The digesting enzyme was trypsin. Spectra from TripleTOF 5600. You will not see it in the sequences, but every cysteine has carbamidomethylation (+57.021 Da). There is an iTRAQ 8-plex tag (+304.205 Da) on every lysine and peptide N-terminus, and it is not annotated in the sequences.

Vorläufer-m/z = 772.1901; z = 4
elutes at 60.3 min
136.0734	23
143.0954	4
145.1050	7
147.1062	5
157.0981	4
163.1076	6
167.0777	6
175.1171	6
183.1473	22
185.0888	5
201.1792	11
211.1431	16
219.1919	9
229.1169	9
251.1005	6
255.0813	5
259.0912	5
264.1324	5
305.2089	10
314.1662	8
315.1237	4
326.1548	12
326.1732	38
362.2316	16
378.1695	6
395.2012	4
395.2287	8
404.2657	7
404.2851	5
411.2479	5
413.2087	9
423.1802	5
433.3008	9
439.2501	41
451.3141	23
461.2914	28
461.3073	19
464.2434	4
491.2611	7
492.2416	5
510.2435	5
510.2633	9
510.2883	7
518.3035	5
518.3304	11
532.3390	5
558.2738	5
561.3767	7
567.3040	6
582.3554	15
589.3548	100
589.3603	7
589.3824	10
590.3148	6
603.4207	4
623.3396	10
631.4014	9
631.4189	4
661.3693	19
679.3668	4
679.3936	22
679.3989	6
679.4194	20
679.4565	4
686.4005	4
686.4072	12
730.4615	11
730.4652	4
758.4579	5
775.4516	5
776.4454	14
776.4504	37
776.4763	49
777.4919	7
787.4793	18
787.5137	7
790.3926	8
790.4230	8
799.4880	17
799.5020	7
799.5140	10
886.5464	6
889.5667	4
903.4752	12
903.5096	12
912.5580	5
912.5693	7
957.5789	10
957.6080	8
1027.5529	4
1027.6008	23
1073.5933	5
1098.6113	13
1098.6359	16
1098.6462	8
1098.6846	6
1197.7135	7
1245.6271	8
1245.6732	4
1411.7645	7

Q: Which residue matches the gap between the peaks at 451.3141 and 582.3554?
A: The peaks are 131.0413 apart, matching methionine (M) with residue mass 131.0405.

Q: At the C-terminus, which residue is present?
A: K, lysine.

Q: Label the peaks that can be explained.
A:
ion	m/z
y1+ +K	451.3141
y2+ +M	582.3554
y3+ +P	679.4194
y4+ +P	776.4763
b1+ +G	362.2316
b2+ +V	461.3073
b3+ +Q	589.3603
b4+ +P	686.4072
b5+ +L	799.5020
b6+ +L	912.5693
b7+ +D	1027.6008
b8+ +A	1098.6462
b9+ +V	1197.7135
y4-H2O+	758.4579
a2+	433.3008
a3+	561.3767
int PPM	326.1548
int PID	326.1732
int LPSP	395.2287
int PLLDA	510.2883
int PSPIDL	623.3396
imm(Y)	136.0734

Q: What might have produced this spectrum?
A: GVQPLLDAVVDYLPSPIDLPPMK
How sure: very strong